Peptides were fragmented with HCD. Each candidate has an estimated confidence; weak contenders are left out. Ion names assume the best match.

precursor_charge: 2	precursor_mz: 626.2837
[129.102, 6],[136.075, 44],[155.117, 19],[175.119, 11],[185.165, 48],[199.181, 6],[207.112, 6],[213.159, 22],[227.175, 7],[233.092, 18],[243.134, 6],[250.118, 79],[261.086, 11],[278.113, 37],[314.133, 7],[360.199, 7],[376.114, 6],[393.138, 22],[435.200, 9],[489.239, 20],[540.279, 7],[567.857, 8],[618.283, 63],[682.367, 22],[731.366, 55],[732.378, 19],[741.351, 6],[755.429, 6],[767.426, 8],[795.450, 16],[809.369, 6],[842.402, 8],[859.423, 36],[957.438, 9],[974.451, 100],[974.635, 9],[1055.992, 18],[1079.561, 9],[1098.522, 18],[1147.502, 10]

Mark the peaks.
y1 +R 175.12
y3 +NA 360.20
y4 +E 489.24
y5 +E 618.28
y6 +L 731.37
y7 +Q 859.42
y8 +D 974.45
b2 +NY 278.11
b3 +D 393.14
y7-NH3 842.40
b2-NH3 261.09
b3-NH3 376.11
a2 250.12
int(LE) 243.13
immonium Y 136.08

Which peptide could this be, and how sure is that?
NYDQLEENAR, probability 0.99